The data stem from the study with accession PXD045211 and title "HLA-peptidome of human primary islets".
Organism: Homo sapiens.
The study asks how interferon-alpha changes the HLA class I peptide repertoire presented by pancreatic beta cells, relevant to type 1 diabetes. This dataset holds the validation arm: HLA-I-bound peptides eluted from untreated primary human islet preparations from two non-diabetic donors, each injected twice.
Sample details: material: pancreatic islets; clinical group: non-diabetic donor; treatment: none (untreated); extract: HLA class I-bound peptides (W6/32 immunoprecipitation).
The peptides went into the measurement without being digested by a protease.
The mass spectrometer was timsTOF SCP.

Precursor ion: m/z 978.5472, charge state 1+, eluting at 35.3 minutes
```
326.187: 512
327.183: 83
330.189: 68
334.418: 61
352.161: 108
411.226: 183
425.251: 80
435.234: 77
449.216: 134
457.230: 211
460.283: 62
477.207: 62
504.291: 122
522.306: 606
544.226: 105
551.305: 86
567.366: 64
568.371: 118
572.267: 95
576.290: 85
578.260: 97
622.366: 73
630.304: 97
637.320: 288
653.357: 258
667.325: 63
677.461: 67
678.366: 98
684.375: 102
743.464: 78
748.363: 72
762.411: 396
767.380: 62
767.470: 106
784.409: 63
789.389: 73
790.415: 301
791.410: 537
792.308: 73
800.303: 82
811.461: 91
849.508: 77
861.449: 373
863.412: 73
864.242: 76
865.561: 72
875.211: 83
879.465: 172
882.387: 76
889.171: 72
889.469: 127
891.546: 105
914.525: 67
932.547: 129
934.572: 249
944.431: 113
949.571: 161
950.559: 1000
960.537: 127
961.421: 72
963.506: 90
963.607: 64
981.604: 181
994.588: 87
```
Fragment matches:
y3 326.187
y4 425.251
y5 522.306
y6 637.320
y8 879.465
b4 457.230
b6 653.357
b7 790.415
b8 861.449
y7-H2O 748.363
a7 762.411
precursor-H2O 960.537
internal-DPVH 449.216
Ranked matches: {"VLEDPVHAV": "90%"}
Elemental formula: C44H71N11O14
Theoretical neutral mass: 977.5182 Da
Precursor mass error: +22.2 ppm
Intensity explained: 37%
Cleavages seen: 7 of 8
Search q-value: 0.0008
Protein match: Protein transport protein Sec61 subunit alpha isoform 1 (SEC61A1, P61619)
Location: 354-362
Taxon: Homo sapiens
Precursor neutral mass: 977.540 Da
Order not shown by the fragments: L2-E3